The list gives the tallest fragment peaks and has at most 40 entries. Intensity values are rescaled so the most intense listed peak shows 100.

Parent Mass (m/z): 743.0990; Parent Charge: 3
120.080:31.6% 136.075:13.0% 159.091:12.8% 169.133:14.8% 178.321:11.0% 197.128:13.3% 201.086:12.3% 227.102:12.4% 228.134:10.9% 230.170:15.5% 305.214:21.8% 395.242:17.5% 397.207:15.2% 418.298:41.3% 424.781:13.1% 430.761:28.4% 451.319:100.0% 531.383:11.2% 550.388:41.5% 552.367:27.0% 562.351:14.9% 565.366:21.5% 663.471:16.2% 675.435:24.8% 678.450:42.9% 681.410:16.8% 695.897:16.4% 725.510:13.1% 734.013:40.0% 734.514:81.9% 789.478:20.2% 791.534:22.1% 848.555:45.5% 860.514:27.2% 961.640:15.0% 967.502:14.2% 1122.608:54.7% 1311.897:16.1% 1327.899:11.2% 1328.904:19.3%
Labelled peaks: 451.32 -> y1 +K(tmtpro); 550.39 -> y2 +V; 663.47 -> y3 +L; 418.30 -> b1 +(tmtpro)-L; 562.35 -> b3 +SG; 675.44 -> b4 +L; 789.48 -> b5 +N; 860.51 -> b6 +A; 1122.61 -> b8 +FD; 120.08 -> Imm-F; 305.21 -> cleaved tag
Assignment: (tmtpro)-LSGLNAFDIAEELVK(tmtpro)
Probability: 0.99
Chemical formula: C89[13C]14H169N19[15N]4O30
Calculated mass: 2226.2757 Da
Precursor mass error: -0.2 ppm
Taxon: Homo sapiens
Residues the ladder does not order: S2-G3, F7-D8, I9-E12

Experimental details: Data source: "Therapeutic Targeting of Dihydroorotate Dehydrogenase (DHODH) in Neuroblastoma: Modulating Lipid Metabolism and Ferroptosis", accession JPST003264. The sample comes from Homo sapiens. The proteins were cleaved with trypsin. Peptides were fragmented with HCD and the spectra were recorded on Orbitrap Fusion Lumos.